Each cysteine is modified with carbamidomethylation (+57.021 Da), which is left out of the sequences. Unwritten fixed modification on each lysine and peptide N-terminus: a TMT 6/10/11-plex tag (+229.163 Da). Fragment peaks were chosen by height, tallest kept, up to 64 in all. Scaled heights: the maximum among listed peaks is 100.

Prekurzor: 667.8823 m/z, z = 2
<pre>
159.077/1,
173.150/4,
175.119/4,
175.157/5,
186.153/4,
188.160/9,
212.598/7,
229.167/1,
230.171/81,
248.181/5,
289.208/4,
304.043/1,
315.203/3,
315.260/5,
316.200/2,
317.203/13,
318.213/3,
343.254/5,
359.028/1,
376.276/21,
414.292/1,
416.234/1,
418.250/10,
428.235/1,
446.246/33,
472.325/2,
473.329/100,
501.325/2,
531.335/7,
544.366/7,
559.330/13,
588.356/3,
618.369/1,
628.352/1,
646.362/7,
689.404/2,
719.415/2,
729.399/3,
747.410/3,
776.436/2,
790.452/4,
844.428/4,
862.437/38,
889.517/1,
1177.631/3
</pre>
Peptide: SEISTDPK (confidence 99%)
Precursor mass error: +0.4 ppm
Explained intensity: 81%
Source protein: Serine/arginine repetitive matrix protein 2 (Srrm2, Q8BTI8)
Residues: 1084-1091
Observed mass: 1333.750 Da
Fragment assignments: 376.276 y1+, 473.329 y2+, 588.356 y3+, 689.404 y4+, 776.436 y5+, 889.517 y6+, 317.203 b1+, 446.246 b2+, 559.330 b3+, 646.362 b4+, 747.410 b5+, 862.437 b6+, 428.235 b2-H2O+, 628.352 b4-H2O+, 729.399 b5-H2O+, 844.428 b6-H2O+, 289.208 a1+, 418.250 a2+, 531.335 a3+, 618.369 a4+, 719.415 a5+, 230.171 tag ion

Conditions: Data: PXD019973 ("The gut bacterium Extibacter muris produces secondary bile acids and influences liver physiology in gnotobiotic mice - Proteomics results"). The sample material stems from Mus musculus. Liver lysed in urea/CHAPS buffer, desalted, TMT-10-plex labelled; nano-UPLC (C18, 150 min gradient) on Q Exactive HF; search against mouse UniProt in ProteomeDiscoverer 2.2. The sample: material: liver. Proteolytic enzyme: trypsin. Analysis was carried out on Q Exactive HF.